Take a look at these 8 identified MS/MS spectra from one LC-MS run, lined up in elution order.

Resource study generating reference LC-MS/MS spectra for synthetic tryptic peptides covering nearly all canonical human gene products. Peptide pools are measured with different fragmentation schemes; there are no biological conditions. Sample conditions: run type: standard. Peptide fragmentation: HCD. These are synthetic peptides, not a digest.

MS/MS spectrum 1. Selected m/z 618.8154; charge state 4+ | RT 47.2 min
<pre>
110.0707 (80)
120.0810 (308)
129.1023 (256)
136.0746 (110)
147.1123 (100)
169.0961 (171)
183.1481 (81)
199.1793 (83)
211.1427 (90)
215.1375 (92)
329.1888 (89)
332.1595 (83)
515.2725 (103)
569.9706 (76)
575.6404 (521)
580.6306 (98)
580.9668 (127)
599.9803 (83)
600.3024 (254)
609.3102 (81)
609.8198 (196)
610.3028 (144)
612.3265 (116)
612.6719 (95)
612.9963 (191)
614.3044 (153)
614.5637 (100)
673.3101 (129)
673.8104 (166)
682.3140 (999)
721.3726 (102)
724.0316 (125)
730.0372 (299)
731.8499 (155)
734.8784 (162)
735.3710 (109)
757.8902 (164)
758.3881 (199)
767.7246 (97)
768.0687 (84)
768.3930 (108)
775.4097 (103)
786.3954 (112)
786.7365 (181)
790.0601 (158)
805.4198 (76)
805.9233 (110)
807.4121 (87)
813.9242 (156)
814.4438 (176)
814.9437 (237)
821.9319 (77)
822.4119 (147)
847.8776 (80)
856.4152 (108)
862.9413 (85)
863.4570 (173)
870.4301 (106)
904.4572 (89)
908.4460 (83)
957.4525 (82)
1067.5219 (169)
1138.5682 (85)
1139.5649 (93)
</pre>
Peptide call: NGLDQLQKIVPDGHTFMQAGFR
Confidence in the match: 0.90
Precursor error: -2.2 ppm
Explained intensity: 34%
Bonds covered: 7 of 21
Precursor neutral mass: 2471.232 Da
Residues whose order the peaks leave open: D4-I9, P11-H14, F16-R22
Ions assigned:
| m/z | ion |
|---|---|
| 856.4152 | y7 |
| 957.4525 | y8 |
| 682.3140 | y12^2+ |
| 731.8499 | y13^2+ |
| 730.0372 | y19^3+ |
| 767.7246 | y20^3+ |
| 786.7365 | y21^3+ |
| 758.3881 | b14^2+ |
| 673.3101 | y12-H2O^2+ |
| 673.8104 | y12-NH3^2+ |
| 1067.5219 | b20-NH3^2+ |
| 614.3044 | parent-H2O^4+ |
| 614.5637 | parent-NH3^4+ |
| 110.0707 | H immonium |
| 120.0810 | F immonium |

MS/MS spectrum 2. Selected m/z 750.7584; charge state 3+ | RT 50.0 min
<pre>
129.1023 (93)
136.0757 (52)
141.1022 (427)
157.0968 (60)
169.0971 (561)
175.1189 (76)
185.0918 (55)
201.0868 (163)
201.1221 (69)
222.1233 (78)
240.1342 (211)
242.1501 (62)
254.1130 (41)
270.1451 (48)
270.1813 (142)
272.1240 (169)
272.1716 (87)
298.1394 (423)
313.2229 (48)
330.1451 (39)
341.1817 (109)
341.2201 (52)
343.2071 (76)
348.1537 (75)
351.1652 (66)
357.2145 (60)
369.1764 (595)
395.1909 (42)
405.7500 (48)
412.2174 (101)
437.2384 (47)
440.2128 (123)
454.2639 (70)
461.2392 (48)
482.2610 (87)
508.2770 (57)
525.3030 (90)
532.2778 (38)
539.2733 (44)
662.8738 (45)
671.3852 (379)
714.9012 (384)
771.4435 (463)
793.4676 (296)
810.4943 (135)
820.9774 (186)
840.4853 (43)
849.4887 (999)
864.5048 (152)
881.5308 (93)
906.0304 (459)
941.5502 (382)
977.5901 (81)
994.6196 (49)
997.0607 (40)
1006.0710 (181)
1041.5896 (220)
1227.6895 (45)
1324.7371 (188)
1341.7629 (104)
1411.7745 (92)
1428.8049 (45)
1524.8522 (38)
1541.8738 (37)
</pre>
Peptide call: APAEALGVLSPSYLAPLTRAPR
Confidence in the match: 0.99
Precursor error: +0.1 ppm
Explained intensity: 95%
Bonds covered: 15 of 21
Precursor neutral mass: 2249.253 Da
Residues whose order the peaks leave open: A1-P2, P11-Y13, P16-R19
Ions assigned:
| m/z | ion |
|---|---|
| 175.1189 | y1 |
| 272.1716 | y2 |
| 343.2071 | y3 |
| 810.4943 | y7 |
| 405.7500 | y7^2+ |
| 881.5308 | y8 |
| 994.6196 | y9 |
| 1341.7629 | y12 |
| 671.3852 | y12^2+ |
| 1428.8049 | y13 |
| 714.9012 | y13^2+ |
| 1541.8738 | y14 |
| 771.4435 | y14^2+ |
| 820.9774 | y15^2+ |
| 849.4887 | y16^2+ |
| 906.0304 | y17^2+ |
| 941.5502 | y18^2+ |
| 1006.0710 | y19^2+ |
| 1041.5896 | y20^2+ |
| 169.0971 | b2 |
| 240.1342 | b3 |
| 369.1764 | b4 |
| 440.2128 | b5 |
| 793.4676 | y7-NH3 |
| 864.5048 | y8-NH3 |
| 977.5901 | y9-NH3 |
| 1227.6895 | y11-NH3 |
| 1324.7371 | y12-NH3 |
| 662.8738 | y12-NH3^2+ |
| 1411.7745 | y13-NH3 |
| 1524.8522 | y14-NH3 |
| 840.4853 | y16-H2O^2+ |
| 997.0607 | y19-H2O^2+ |
| 222.1233 | b3-H2O |
| 351.1652 | b4-H2O |
| 141.1022 | a2 |
| 341.1817 | a4 |
| 412.2174 | a5 |
| 129.1023 | GV-CO internal |
| 157.0968 | GV internal |
| 185.0918 | SP internal |
| 201.0868 | AE internal |
| 201.1221 | LS internal |
| 242.1501 | ALG internal |
| 254.1130 | AEA-H2O internal |
| 270.1813 | LGV internal |
| 272.1240 | AEA internal |
| 298.1394 | PAE internal |
| 330.1451 | PSY-H2O internal |
| 341.2201 | ALGV internal |
| 348.1537 | PSY internal |
| 357.2145 | GVLS internal |
| 461.2392 | PSYL internal |
| 482.2610 | PAEAL internal |
| 532.2778 | PSYLA internal |
| 136.0757 | Y immonium |

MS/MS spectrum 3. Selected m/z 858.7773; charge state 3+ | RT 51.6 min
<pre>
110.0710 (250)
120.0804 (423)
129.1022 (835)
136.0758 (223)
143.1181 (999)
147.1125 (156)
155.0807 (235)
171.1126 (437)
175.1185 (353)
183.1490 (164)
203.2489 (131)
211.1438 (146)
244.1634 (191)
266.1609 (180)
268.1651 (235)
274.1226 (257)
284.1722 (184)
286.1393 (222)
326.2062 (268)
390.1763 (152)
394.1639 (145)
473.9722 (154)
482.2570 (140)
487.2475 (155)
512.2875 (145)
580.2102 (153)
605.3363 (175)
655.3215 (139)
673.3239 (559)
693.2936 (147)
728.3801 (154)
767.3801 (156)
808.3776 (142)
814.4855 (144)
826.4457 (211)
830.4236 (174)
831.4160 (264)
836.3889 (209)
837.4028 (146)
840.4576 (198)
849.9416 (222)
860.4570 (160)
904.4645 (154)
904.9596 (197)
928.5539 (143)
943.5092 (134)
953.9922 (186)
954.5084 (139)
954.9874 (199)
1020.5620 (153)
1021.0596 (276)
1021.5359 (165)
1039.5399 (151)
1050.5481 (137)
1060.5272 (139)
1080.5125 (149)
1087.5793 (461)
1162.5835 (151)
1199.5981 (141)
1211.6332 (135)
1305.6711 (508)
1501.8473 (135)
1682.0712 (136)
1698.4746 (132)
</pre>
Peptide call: AVDDPGLVFNQLPKMLYPEYHK
Confidence in the match: 0.99
Precursor error: +4.4 ppm
Explained intensity: 49%
Bonds covered: 11 of 21
Precursor neutral mass: 2573.310 Da
Residues whose order the peaks leave open: A1-V2, P5-L7, F9-L12, P13-K14, M15-L16, P18-Y20
Ions assigned:
| m/z | ion |
|---|---|
| 147.1125 | y1 |
| 284.1722 | y2 |
| 673.3239 | y5 |
| 836.3889 | y6 |
| 1080.5125 | y8 |
| 1305.6711 | y10 |
| 904.4645 | y14^2+ |
| 953.9922 | y15^2+ |
| 1087.5793 | y18^2+ |
| 171.1126 | b2 |
| 286.1393 | b3 |
| 767.3801 | b8 |
| 129.1022 | y1-H2O |
| 266.1609 | y2-H2O |
| 655.3215 | y5-H2O |
| 143.1181 | a2 |
| 268.1651 | PGL internal |
| 390.1763 | FNQ internal |
| 110.0710 | H immonium |
| 120.0804 | F immonium |
| 136.0758 | Y immonium |
| 904.9596 | y14^2+ 13C |

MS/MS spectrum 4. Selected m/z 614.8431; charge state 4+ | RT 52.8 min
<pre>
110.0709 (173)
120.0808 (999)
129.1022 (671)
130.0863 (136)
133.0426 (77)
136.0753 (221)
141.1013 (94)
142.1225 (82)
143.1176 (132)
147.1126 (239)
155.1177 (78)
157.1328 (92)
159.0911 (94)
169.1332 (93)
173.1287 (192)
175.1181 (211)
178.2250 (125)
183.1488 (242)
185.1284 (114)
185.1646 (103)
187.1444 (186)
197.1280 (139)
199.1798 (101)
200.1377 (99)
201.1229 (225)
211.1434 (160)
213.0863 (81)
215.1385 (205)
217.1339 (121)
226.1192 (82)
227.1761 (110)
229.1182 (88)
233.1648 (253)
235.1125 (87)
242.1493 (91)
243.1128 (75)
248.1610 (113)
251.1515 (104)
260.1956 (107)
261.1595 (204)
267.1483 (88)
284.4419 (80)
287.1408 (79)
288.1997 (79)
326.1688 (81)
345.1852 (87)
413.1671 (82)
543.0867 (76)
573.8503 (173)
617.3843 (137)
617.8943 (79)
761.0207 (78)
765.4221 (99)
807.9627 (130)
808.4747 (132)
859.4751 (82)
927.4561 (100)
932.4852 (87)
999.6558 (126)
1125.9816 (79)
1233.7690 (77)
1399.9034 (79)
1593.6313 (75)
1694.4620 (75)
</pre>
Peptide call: LTVDGNELSFFPHGILKLNLTK
Confidence in the match: 0.90
Precursor error: -1.7 ppm
Explained intensity: 37%
Bonds covered: 6 of 21
Precursor neutral mass: 2455.343 Da
Residues whose order the peaks leave open: L1-T2, V3-L8, S9-F11, P12-H13, G14-L20
Ions assigned:
| m/z | ion |
|---|---|
| 147.1126 | y1 |
| 248.1610 | y2 |
| 999.6558 | y9 |
| 1233.7690 | y11 |
| 617.3843 | y11^2+ |
| 807.9627 | y14^2+ |
| 215.1385 | b2 |
| 129.1022 | y1-H2O |
| 130.0863 | y1-NH3 |
| 197.1280 | b2-H2O |
| 187.1444 | a2 |
| 110.0709 | H immonium |
| 120.0808 | F immonium |

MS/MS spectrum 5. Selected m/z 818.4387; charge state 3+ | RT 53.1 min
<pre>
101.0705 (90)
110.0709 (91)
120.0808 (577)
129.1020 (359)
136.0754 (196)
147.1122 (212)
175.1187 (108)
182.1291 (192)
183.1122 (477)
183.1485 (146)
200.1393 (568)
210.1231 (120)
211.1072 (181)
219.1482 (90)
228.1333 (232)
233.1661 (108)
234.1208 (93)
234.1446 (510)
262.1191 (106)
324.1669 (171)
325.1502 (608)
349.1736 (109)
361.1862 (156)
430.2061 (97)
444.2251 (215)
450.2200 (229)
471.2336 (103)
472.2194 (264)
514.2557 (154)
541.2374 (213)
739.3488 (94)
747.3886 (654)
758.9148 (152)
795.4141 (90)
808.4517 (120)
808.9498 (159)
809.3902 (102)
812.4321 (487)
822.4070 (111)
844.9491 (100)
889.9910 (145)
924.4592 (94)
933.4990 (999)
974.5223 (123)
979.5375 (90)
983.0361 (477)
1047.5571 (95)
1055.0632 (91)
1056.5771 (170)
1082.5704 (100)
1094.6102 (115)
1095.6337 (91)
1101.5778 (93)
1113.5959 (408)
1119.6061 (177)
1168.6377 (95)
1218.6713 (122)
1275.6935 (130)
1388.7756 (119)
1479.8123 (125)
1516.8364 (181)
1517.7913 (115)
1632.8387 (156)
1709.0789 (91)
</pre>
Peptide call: QVNFVSYVQLTSRALPSLTDSK
Confidence in the match: 0.99
Precursor error: -0.8 ppm
Explained intensity: 71%
Bonds covered: 14 of 21
Precursor neutral mass: 2452.294 Da
Residues whose order the peaks leave open: Q1-V2, T11-L15, P16-L18
Ions assigned:
| m/z | ion |
|---|---|
| 147.1122 | y1 |
| 234.1446 | y2 |
| 349.1736 | y3 |
| 450.2200 | y4 |
| 747.3886 | y7 |
| 1275.6935 | y12 |
| 1388.7756 | y13 |
| 1516.8364 | y14 |
| 758.9148 | y14^2+ |
| 808.4517 | y15^2+ |
| 889.9910 | y16^2+ |
| 933.4990 | y17^2+ |
| 983.0361 | y18^2+ |
| 1056.5771 | y19^2+ |
| 1113.5959 | y20^2+ |
| 228.1333 | b2 |
| 129.1020 | y1-H2O |
| 974.5223 | y18-NH3^2+ |
| 1047.5571 | y19-H2O^2+ |
| 210.1231 | b2-H2O |
| 211.1072 | b2-NH3 |
| 324.1669 | b3-H2O |
| 325.1502 | b3-NH3 |
| 471.2336 | b4-H2O |
| 472.2194 | b4-NH3 |
| 844.9491 | b15-H2O^2+ |
| 1101.5778 | b20-H2O^2+ |
| 101.0705 | a1 |
| 200.1393 | a2 |
| 812.4321 | parent-H2O^3+ |
| 262.1191 | NF internal |
| 361.1862 | VNF internal |
| 120.0808 | F immonium |
| 136.0754 | Y immonium |
| 808.9498 | y15^2+ 13C |

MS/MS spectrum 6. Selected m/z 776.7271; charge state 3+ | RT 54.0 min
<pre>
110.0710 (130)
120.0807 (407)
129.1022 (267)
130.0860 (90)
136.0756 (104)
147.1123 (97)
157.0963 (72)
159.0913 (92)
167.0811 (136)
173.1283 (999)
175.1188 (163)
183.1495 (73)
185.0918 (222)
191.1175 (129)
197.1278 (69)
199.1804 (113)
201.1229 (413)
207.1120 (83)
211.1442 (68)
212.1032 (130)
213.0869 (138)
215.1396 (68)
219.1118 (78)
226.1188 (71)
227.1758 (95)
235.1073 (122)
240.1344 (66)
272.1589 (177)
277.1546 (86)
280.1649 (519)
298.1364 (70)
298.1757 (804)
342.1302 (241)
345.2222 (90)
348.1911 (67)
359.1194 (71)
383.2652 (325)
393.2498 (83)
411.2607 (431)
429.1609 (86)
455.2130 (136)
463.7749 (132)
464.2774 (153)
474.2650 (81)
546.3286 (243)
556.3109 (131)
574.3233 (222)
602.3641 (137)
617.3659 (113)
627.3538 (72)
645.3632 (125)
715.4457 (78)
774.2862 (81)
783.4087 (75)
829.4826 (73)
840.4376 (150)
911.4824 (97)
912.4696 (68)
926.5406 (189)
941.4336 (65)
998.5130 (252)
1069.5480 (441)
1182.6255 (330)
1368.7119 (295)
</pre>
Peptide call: SIAFSPDELWLASAGYSRMVK
Confidence in the match: 0.99
Precursor error: -1.1 ppm
Explained intensity: 42%
Bonds covered: 10 of 20
Precursor neutral mass: 2327.159 Da
Residues whose order the peaks leave open: S1-I2, F4-L9, Y16-V20
Ions assigned:
| m/z | ion |
|---|---|
| 147.1123 | y1 |
| 783.4087 | y6 |
| 840.4376 | y7 |
| 911.4824 | y8 |
| 998.5130 | y9 |
| 1069.5480 | y10 |
| 1182.6255 | y11 |
| 1368.7119 | y12 |
| 201.1229 | b2 |
| 272.1589 | b3 |
| 129.1022 | y1-H2O |
| 130.0860 | y1-NH3 |
| 173.1283 | a2 |
| 342.1302 | PDE internal |
| 429.1609 | SPDE internal |
| 455.2130 | PDEL internal |
| 120.0807 | F immonium |
| 136.0756 | Y immonium |
| 159.0913 | W immonium |

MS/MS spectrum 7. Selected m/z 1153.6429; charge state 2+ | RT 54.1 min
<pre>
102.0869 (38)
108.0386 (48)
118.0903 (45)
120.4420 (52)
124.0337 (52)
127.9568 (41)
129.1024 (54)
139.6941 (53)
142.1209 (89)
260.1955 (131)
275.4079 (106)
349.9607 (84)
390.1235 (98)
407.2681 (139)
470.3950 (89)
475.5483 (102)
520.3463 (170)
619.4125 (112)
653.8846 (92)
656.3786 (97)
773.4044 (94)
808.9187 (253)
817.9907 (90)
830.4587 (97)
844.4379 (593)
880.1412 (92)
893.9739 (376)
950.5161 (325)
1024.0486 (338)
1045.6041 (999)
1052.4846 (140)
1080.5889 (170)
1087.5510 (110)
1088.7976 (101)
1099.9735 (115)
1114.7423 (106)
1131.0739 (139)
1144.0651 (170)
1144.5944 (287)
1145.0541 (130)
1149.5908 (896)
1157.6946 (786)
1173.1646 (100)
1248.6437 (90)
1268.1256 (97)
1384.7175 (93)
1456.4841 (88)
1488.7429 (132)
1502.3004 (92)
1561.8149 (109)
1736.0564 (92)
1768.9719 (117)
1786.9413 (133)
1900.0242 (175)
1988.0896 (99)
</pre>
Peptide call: SEPRISPPLGDPEIGAAVLFIK
Confidence in the match: 0.90
Precursor error: +1.3 ppm
Explained intensity: 61%
Bonds covered: 9 of 21
Precursor neutral mass: 2305.271 Da
Residues whose order the peaks leave open: S1-E2, P3-D11, P12-G15
Ions assigned:
| m/z | ion |
|---|---|
| 260.1955 | y2 |
| 407.2681 | y3 |
| 520.3463 | y4 |
| 619.4125 | y5 |
| 1157.6946 | y11 |
| 1045.6041 | y20^2+ |
| 1149.5908 | b11 |
| 773.4044 | b15^2+ |
| 808.9187 | b16^2+ |
| 844.4379 | b17^2+ |
| 1786.9413 | b18 |
| 893.9739 | b18^2+ |
| 1900.0242 | b19 |
| 950.5161 | b19^2+ |
| 1024.0486 | b20^2+ |
| 1080.5889 | b21^2+ |
| 129.1024 | y1-H2O |
| 656.3786 | y13-H2O^2+ |

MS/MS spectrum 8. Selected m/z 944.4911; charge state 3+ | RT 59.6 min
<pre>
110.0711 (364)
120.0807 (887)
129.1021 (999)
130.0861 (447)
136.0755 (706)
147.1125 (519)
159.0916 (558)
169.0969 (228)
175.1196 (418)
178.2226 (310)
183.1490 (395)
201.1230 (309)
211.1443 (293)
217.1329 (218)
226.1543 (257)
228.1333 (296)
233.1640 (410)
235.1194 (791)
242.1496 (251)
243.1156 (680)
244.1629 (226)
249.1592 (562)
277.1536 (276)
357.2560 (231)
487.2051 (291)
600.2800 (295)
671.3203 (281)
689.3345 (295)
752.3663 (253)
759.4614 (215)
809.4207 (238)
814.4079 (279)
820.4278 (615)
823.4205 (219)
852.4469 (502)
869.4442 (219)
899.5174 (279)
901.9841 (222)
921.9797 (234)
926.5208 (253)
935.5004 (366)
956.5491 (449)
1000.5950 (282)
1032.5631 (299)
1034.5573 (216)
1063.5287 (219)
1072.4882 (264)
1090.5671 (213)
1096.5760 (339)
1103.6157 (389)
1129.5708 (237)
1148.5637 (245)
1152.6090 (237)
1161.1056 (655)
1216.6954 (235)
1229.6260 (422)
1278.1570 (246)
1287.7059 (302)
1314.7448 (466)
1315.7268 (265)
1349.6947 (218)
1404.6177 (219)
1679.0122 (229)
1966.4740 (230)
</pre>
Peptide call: YLPHEELFC[Carbamidomethyl]SQIWQQITRELIK
Confidence in the match: 0.90
Precursor error: +1.4 ppm
Explained intensity: 36%
Bonds covered: 9 of 21
Precursor neutral mass: 2830.451 Da
Residues whose order the peaks leave open: Y1-L2, E6-F8, C9-Q11, W13-I16, T17-I21
Ions assigned:
| m/z | ion |
|---|---|
| 147.1125 | y1 |
| 759.4614 | y6 |
| 1314.7448 | y10 |
| 901.9841 | y14^2+ |
| 1096.5760 | y17^2+ |
| 1161.1056 | y18^2+ |
| 1229.6260 | y19^2+ |
| 1278.1570 | y20^2+ |
| 277.1536 | b2 |
| 1404.6177 | b11 |
| 129.1021 | y1-H2O |
| 130.0861 | y1-NH3 |
| 249.1592 | a2 |
| 110.0711 | H immonium |
| 120.0807 | F immonium |
| 136.0755 | Y immonium |
| 159.0916 | W immonium |